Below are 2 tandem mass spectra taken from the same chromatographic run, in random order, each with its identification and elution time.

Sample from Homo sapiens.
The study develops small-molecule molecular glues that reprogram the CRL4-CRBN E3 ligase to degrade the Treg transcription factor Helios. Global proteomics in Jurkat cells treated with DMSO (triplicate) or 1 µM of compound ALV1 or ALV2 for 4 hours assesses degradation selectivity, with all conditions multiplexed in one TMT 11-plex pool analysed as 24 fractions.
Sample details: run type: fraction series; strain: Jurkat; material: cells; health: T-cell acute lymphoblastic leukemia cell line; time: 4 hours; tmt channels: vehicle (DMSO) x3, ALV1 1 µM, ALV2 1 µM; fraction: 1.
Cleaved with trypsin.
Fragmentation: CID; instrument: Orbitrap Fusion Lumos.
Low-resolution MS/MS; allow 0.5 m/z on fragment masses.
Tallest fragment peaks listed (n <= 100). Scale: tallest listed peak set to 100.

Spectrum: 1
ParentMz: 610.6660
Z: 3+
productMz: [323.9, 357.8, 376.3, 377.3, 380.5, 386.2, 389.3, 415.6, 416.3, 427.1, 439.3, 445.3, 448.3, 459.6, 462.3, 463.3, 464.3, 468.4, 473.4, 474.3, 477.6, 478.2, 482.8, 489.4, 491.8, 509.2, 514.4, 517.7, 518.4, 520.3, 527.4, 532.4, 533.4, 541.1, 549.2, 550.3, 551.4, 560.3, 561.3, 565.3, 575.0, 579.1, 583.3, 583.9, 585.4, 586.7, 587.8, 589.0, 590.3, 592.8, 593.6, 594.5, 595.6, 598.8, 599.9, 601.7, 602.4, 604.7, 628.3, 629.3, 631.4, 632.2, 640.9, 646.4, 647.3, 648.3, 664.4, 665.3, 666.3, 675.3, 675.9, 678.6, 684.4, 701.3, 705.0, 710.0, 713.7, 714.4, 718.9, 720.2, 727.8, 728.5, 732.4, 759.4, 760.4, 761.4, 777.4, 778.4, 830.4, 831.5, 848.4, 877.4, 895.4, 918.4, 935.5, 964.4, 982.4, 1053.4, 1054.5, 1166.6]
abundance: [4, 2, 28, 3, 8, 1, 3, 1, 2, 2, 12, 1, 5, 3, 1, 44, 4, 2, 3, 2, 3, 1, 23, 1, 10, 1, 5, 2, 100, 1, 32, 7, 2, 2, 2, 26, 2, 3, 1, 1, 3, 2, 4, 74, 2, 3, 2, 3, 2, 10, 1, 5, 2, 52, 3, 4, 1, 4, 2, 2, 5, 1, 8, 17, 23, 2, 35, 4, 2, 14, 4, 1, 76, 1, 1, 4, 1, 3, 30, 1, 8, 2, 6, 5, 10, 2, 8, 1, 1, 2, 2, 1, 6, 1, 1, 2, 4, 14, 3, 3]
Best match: (+229.16)-GAMAATYSALNSSK(+229.16) (almost certain, 99%)
Explained peaks: y1 376.3 | y1+i 377.3 | b7-H2O²⁺ 439.3 | b7²⁺ 448.3 | y2 463.3 | y2+i 464.3 | b8-H2O²⁺ 482.8 | b8²⁺ 491.8 | b9-H2O²⁺ 518.4 | b9²⁺ 527.4 | y3 550.3 | y3+i 551.4 | b4 560.3 | b4+i 561.3 | b10²⁺ 583.9 | b5 631.4 | b5+i 632.2 | b11²⁺ 640.9 | y4-H2O 646.4 | y4-NH3 647.3 | y4-NH3+i 648.3 | y4 664.4 | y4+i 665.3 | b12-H2O²⁺ 675.3 | b12²⁺ 684.4 | b6-H2O 714.4 | b13-H2O²⁺ 718.9 | b6 732.4 | y5-H2O 759.4 | y5-NH3 760.4 | y5-NH3+i 761.4 | y5 777.4 | y5+i 778.4 | b7 895.4 | b8-H2O 964.4 | b8 982.4 | b9 1053.4 | b9+i 1054.5 | b10 1166.6
RT: 83.2 min

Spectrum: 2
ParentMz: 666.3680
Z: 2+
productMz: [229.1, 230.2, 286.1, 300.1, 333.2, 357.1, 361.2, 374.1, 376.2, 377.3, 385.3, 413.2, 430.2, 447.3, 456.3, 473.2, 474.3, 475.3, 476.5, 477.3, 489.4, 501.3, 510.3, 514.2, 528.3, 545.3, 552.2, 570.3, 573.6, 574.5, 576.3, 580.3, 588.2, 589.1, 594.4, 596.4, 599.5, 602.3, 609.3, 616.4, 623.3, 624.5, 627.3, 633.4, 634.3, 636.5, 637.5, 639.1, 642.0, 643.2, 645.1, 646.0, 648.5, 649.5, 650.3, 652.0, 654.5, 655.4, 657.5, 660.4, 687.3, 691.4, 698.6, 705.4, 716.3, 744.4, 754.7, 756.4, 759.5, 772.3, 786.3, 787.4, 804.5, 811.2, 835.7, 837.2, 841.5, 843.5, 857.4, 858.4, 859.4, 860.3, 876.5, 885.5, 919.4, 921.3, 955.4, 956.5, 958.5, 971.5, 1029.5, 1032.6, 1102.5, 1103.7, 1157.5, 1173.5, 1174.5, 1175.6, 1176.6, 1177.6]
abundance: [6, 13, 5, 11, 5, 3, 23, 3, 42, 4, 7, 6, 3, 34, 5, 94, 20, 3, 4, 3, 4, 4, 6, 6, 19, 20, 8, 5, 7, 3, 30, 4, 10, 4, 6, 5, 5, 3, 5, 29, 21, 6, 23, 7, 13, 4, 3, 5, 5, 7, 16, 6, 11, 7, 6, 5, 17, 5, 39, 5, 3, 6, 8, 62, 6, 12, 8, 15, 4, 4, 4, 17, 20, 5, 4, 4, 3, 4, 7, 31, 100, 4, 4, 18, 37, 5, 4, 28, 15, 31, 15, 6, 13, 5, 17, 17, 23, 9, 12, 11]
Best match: VEAIDVEEAK(+229.16) (almost certain, 99%)
Explained peaks: b2 229.1 | b3 300.1 | y1 376.2 | y1+i 377.3 | a4 385.3 | b4 413.2 | y2 447.3 | b5-H2O 510.3 | b5 528.3 | y3 576.3 | b6-H2O 609.3 | b6 627.3 | precursor-H2O²⁺ 657.5 | y4-H2O 687.3 | y4 705.4 | b7 756.4 | y5-H2O 786.3 | y5-NH3 787.4 | y5 804.5 | a8 857.4 | b8 885.5 | y6 919.4 | b9 956.5 | y7 1032.6
RT: 39.1 min